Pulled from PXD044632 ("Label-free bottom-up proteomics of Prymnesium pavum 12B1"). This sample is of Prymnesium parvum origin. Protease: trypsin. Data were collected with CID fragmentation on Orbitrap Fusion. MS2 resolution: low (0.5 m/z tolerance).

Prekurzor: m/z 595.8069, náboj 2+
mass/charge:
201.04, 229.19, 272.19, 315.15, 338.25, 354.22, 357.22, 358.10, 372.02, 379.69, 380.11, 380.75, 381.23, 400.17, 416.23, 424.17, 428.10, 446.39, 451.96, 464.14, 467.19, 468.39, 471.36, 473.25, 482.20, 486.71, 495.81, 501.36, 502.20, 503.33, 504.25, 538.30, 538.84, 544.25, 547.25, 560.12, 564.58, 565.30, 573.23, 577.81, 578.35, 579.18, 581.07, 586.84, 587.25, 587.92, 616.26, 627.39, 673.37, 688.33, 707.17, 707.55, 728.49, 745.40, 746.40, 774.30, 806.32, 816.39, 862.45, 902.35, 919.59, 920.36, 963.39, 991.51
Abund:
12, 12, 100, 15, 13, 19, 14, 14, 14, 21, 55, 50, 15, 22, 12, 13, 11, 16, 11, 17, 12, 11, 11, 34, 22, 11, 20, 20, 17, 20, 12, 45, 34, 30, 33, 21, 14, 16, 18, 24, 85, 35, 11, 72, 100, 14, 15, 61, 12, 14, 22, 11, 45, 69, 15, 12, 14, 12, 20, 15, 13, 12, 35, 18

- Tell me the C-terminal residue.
  It is arginine (R).

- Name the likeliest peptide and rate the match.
  #1 LSSSAGGSAGQLR, probability 0.99

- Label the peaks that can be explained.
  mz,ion
416.23,y3 +QLR
473.25,y4 +G
544.25,y5 +A
688.33,y7 +GS
745.40,y8 +G
816.39,y9 +A
495.81,y11(2+) +SS
201.04,b2 +LS
503.33,b6
357.22,b4-H2O
428.10,b5-H2O
587.25,precursor-H2O(2+)
746.40,y8 iso1

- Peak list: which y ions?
  y3, y4, y5, y7, y8, y9 and y11.

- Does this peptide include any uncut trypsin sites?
  It has none.